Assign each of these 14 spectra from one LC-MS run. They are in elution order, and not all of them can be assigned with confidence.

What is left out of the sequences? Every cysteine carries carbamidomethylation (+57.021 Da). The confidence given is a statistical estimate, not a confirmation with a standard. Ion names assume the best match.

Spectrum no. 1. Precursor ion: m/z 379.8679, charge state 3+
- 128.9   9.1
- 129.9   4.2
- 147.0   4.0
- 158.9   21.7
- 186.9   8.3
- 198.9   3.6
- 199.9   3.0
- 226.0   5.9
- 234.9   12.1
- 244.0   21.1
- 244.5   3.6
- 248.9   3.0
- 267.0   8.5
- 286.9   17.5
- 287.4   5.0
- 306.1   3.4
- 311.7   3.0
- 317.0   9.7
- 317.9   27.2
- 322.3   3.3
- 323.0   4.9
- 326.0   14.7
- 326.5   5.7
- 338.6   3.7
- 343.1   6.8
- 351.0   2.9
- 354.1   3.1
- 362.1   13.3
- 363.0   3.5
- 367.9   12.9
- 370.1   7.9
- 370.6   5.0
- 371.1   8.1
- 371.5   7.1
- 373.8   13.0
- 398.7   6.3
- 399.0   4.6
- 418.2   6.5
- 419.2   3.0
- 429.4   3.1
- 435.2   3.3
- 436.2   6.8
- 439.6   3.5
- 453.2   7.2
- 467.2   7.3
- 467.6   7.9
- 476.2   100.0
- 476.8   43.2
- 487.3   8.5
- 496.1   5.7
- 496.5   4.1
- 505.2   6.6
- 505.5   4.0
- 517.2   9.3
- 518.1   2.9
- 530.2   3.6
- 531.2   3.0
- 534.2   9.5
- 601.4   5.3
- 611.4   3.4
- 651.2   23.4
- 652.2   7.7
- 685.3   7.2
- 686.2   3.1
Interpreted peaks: nothing assigned
Assignment: unknown

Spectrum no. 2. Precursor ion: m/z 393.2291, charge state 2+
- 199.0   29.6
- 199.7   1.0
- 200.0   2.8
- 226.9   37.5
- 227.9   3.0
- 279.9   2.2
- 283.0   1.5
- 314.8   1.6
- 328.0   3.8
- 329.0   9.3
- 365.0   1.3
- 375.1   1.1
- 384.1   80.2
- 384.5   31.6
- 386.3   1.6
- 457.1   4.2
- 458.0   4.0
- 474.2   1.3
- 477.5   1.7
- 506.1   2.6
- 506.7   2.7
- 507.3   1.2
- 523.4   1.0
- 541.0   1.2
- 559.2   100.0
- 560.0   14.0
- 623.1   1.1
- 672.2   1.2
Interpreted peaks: a2 199.0, b2 226.9, y5^2+ 279.9, b3 328.0, y3 329.0, precursor-H2O^2+ 384.1, b4 457.1, y5 559.2, y5 isotope 560.0
Assignment: IITEPGR, probability 0.60

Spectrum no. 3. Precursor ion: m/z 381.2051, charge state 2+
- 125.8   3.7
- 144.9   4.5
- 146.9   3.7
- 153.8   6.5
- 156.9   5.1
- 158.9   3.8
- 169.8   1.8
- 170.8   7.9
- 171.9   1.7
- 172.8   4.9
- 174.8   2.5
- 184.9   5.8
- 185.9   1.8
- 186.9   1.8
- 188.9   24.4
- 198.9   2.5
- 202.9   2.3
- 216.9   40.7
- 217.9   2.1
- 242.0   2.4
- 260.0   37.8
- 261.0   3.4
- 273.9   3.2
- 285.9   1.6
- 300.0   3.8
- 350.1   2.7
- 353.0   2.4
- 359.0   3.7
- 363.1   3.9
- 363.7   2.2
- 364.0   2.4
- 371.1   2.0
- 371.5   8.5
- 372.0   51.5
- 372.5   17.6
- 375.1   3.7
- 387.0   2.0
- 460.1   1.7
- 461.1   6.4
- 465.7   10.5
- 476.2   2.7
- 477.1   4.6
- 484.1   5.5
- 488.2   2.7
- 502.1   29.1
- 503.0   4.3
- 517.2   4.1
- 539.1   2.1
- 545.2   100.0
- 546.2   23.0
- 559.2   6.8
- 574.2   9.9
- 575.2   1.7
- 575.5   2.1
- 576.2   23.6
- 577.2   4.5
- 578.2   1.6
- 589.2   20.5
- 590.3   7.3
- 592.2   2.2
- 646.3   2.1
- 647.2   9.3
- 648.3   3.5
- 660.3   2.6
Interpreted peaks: y1 146.9, a2 188.9, b2-H2O 198.9, b2 216.9, y2 260.0, b3 273.9, precursor-H2O^2+ 372.0, y3 375.1, b5-H2O 484.1, y4 488.2, b5 502.1, b5 isotope 503.0, y5 545.2, y5 isotope 546.2
Assignment: SEGIDIK, probability 0.45

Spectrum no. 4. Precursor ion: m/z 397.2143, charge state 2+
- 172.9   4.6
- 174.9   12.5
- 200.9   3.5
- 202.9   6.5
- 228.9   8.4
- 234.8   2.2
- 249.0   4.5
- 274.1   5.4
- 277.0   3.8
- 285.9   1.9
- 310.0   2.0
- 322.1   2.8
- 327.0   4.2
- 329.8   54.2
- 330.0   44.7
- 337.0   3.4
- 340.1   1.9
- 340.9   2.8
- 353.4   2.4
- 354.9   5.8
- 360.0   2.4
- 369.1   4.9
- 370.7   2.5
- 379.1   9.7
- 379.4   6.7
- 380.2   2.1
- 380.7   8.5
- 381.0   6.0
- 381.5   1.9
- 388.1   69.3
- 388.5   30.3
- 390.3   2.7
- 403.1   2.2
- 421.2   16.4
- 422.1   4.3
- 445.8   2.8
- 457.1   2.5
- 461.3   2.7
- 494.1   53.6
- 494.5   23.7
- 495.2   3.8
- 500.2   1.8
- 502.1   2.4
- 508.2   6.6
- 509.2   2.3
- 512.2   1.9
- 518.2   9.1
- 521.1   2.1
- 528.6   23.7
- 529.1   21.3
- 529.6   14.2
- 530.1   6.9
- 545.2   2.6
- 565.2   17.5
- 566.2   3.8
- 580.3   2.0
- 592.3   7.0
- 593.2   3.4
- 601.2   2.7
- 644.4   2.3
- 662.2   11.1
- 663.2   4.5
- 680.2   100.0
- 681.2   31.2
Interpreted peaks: y1 174.9, b2 228.9, y2 274.1, precursor-H2O^2+ 388.1, y3 421.2, y3 isotope 422.1, b5-H2O 502.1, y4 508.2, y4 isotope 509.2, y5 565.2, y5 isotope 566.2, b6-H2O 601.2, y6-H2O 662.2, y6 680.2, y6 isotope 681.2
Assignment: IDGSFVR, probability 0.90
Calculated monoisotopic mass: 792.4130 Da
Precursor error: +1.3 ppm
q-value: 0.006

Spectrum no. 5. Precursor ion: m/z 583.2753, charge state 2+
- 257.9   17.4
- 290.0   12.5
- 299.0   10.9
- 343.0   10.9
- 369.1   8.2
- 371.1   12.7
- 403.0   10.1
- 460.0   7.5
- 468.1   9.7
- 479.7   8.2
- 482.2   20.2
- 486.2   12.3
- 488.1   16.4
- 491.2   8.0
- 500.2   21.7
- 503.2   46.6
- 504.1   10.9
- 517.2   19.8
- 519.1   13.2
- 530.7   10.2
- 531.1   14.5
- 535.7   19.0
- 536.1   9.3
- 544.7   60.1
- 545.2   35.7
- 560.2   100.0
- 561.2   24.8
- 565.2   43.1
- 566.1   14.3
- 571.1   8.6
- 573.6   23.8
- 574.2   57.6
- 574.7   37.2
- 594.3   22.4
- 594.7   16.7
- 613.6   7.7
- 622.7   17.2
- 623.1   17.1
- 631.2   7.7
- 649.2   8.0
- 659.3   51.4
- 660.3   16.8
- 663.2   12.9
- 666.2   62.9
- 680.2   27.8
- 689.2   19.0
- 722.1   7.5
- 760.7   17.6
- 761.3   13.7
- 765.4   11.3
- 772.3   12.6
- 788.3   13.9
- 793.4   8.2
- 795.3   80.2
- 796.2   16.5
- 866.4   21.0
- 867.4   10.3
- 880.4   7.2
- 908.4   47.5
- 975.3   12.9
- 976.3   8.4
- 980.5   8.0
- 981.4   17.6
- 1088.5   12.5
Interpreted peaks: y2 290.0, a4 343.0, b4 371.1, y3 403.0, b5-H2O 468.1, b5 486.2, y4-NH3 500.2, y4 517.2, precursor-H2O^2+ 574.2, b6-H2O 631.2, b6 649.2, y5-NH3 663.2, y5 680.2, y6 795.3, y6 isotope 796.2, y7 908.4
Assignment: AGEIDYNLDR, probability 0.95
Calculated monoisotopic mass: 1164.5411 Da
Precursor error: -4.3 ppm
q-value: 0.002

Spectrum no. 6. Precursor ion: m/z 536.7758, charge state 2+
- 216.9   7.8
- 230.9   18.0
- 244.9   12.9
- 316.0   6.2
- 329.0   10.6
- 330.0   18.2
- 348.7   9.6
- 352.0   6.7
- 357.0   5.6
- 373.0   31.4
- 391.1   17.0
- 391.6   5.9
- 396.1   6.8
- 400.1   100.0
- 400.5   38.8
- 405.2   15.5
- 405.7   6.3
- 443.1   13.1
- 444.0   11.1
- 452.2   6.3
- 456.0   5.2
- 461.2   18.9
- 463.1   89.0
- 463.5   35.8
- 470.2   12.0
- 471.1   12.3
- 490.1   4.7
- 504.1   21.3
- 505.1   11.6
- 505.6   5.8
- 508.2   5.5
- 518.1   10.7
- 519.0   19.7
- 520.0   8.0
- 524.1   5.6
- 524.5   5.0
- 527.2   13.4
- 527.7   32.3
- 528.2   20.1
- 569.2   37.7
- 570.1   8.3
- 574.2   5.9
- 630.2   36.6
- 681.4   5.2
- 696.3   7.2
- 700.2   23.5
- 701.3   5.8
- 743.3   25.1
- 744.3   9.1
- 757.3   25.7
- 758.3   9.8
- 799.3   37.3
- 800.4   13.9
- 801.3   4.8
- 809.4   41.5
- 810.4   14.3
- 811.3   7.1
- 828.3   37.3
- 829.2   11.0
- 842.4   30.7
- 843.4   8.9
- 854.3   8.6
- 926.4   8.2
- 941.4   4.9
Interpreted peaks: b2 244.9, b3 316.0, y3 or b4 373.0, y9^2+ 463.1, b5 504.1, precursor-H2O^2+ 527.7, y5 569.2, y5 isotope 570.1, y6 or b7 700.2, y7 757.3, y7 isotope 758.3, y8 828.3, y8 isotope 829.2, b9 926.4
Assignment: FPAGMPVPEK, probability 0.90
Calculated monoisotopic mass: 1071.5423 Da
Precursor error: -4.9 ppm
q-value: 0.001

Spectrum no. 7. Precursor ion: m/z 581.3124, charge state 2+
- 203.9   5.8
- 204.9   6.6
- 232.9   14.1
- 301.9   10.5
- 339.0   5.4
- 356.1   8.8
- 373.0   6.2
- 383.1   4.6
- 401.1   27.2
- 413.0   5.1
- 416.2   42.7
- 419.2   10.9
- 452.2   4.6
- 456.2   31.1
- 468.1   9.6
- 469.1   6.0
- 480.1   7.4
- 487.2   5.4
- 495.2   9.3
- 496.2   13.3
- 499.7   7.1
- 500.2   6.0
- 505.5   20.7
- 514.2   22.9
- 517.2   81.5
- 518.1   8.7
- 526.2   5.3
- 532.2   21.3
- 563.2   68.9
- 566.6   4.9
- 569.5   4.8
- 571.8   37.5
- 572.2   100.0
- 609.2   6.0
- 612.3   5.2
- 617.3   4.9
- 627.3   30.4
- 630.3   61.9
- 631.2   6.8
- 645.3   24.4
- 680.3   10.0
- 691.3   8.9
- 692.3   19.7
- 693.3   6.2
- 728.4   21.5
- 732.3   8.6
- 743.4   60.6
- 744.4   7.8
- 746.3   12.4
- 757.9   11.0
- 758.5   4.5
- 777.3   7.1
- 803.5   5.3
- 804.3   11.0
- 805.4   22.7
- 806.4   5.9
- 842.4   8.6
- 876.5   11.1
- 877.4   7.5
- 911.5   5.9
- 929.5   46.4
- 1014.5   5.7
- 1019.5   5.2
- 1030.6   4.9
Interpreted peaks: nothing assigned
Assignment: unknown

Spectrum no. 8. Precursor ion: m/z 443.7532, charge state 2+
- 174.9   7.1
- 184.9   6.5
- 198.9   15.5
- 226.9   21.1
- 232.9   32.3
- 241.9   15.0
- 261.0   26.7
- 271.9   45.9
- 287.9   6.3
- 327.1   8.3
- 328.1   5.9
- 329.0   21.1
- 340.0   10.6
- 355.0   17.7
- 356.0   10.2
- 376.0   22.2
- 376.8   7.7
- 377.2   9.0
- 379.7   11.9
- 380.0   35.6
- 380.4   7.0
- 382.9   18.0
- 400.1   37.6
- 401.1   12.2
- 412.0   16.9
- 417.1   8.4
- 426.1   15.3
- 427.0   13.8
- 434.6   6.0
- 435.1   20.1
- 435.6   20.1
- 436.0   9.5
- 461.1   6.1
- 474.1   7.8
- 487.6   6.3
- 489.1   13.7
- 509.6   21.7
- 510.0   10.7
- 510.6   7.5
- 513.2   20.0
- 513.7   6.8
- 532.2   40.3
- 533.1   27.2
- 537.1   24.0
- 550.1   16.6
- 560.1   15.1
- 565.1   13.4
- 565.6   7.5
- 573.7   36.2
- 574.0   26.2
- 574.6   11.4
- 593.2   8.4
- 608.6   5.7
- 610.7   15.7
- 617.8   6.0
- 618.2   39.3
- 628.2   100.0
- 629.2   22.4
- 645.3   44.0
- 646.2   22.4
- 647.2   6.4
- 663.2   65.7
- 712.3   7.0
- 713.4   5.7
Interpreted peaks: y1 174.9, b3 241.9, y2 287.9, b4 355.0, y6^2+ 380.0, y3 417.1, precursor-H2O^2+ 434.6, y4 532.2, y5 645.3, y5 isotope 646.2, b7 712.3
Assignment: AGLIDEIR, probability 0.85
Calculated monoisotopic mass: 885.4920 Da
Precursor error: -0.2 ppm
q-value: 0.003

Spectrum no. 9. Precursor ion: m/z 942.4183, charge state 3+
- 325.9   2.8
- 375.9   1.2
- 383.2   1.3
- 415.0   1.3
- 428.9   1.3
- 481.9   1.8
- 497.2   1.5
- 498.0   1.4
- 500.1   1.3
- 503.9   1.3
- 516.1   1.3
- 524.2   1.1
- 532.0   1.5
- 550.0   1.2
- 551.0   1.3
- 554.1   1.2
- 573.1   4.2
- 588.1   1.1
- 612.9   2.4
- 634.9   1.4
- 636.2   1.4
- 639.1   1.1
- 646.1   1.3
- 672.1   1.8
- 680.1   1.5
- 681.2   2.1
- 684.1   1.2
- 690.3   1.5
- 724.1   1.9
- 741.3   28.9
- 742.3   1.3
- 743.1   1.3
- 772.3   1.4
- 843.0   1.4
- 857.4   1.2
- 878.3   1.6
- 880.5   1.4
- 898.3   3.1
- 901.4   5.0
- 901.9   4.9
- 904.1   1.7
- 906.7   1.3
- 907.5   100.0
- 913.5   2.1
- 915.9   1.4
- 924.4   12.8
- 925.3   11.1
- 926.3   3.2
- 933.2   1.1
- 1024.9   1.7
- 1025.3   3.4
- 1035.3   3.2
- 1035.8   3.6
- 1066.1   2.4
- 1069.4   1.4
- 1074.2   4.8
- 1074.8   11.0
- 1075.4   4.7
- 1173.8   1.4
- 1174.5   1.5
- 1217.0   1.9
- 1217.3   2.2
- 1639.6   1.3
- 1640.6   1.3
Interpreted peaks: nothing assigned
Assignment: none found

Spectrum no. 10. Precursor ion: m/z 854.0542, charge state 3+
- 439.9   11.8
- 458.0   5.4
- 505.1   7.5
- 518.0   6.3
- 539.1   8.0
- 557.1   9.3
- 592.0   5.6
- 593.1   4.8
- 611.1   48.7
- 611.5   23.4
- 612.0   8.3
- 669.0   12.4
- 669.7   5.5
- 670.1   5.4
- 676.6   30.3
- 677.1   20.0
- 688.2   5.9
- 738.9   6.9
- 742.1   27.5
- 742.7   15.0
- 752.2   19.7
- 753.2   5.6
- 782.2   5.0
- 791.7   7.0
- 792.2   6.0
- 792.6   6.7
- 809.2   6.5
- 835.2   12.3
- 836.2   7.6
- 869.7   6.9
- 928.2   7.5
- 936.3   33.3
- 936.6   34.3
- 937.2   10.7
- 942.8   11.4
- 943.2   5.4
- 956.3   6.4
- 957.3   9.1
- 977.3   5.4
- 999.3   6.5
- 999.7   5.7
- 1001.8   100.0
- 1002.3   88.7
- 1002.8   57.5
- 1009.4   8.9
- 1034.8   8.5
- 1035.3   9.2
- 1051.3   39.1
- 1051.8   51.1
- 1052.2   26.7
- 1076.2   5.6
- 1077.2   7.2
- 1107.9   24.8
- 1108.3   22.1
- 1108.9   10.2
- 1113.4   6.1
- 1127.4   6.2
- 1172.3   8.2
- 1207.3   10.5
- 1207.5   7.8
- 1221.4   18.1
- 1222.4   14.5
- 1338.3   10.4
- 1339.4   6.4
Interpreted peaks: y12^2+ 611.1, y13^2+ 676.6, y14^2+ 742.7, y7 752.2, y7 isotope 753.2, y15^2+ 792.2, y17^2+ 936.6, y10 1009.4, y12 1221.4, y12 isotope 1222.4
Assignment: SNGALVM(ox)CEVMMPDGVTPHASNAR, probability 0.65

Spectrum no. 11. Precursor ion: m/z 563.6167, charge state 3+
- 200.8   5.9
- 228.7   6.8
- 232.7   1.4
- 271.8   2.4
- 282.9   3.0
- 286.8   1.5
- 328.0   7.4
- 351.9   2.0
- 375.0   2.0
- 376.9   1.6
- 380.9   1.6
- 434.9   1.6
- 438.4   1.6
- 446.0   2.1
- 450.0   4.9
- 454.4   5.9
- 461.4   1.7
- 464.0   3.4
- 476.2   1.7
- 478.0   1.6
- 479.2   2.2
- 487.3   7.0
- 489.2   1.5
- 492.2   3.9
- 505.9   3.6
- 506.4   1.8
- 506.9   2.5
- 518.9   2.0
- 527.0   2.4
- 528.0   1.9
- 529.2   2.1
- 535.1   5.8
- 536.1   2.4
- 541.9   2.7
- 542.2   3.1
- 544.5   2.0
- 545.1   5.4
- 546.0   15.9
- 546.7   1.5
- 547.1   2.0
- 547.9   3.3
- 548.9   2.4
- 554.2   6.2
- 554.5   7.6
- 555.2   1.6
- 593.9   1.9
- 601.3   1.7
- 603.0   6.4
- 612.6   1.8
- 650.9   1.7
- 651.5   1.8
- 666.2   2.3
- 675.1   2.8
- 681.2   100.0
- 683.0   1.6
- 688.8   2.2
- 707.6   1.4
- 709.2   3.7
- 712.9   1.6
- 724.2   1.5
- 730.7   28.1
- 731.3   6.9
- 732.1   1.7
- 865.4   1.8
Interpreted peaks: nothing assigned
Assignment: unidentified

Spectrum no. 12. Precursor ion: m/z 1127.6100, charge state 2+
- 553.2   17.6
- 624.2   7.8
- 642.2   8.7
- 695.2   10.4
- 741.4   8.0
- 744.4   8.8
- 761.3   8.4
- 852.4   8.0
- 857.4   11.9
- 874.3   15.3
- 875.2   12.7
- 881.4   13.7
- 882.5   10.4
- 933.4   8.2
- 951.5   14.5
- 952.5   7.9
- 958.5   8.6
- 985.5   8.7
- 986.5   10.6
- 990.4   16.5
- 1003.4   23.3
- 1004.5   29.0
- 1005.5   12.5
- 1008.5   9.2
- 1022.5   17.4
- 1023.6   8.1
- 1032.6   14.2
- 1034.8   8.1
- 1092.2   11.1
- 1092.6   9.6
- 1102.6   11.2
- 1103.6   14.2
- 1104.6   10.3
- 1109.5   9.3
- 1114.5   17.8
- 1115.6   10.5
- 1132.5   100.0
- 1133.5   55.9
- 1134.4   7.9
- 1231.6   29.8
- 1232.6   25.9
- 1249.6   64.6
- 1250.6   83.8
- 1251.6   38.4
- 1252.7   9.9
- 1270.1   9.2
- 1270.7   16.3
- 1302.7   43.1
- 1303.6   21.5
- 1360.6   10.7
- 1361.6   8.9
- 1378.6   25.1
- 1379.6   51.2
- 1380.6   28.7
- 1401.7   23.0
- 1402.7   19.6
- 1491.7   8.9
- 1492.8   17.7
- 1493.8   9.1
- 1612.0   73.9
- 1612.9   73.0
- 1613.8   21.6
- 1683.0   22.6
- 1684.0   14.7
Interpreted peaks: nothing assigned
Assignment: no peptide assigned

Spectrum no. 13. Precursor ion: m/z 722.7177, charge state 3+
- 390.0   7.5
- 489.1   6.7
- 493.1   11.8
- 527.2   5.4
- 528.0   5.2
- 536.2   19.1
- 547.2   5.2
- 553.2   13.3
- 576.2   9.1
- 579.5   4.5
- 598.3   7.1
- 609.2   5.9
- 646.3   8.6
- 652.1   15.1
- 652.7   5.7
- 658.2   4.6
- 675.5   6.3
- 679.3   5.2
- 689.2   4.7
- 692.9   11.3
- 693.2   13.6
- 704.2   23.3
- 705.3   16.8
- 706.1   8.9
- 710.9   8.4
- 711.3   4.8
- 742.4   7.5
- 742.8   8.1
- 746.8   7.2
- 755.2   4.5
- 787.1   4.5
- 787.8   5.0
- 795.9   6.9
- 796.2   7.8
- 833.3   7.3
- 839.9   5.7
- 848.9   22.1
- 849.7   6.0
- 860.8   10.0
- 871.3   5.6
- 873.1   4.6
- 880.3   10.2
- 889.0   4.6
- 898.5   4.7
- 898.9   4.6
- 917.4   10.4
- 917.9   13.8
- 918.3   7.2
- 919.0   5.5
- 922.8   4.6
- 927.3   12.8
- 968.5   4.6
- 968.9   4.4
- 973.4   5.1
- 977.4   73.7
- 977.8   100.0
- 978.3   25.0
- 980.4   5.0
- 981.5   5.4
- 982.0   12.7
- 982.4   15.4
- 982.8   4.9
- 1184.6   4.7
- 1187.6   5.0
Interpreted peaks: y6 576.2, b6 598.3, y8 704.2, b15^2+ 795.9, y9 833.3, b17^2+ 889.0, b18^2+ 917.9, y10 980.4, b19^2+ 982.4
Assignment: KLVTGVNVFDIFEGASVGEGK, probability 0.90
Calculated monoisotopic mass: 2165.1368 Da
Precursor error: -2.6 ppm
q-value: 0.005

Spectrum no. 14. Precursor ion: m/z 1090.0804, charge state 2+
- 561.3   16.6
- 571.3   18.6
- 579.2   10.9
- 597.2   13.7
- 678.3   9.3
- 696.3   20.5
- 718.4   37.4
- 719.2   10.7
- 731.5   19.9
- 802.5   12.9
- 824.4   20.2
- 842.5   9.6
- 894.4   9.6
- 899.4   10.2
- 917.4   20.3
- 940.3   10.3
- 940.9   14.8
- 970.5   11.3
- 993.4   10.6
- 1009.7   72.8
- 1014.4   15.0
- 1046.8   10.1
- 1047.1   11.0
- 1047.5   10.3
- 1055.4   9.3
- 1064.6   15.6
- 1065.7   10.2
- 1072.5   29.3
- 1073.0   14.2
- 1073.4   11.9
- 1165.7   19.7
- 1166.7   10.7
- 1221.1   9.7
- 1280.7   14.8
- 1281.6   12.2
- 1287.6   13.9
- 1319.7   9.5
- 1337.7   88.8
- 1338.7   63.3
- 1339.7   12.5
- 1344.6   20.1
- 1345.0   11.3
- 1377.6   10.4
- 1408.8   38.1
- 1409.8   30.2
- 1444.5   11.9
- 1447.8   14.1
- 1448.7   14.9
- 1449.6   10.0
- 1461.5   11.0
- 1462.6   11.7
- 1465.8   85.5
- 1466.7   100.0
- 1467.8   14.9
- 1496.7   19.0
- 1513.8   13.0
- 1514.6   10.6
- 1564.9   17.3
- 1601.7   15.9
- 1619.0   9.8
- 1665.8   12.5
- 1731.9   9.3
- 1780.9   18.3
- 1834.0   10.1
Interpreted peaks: nothing assigned
Assignment: none found

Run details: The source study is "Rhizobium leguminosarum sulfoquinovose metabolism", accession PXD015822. The sample material stems from Rhizobium cf. leguminosarum. Enzymatic digestion was performed using trypsin. Mass spectrometer LTQ Orbitrap Elite, fragmentation CID. Fragment tolerance: 0.5 m/z.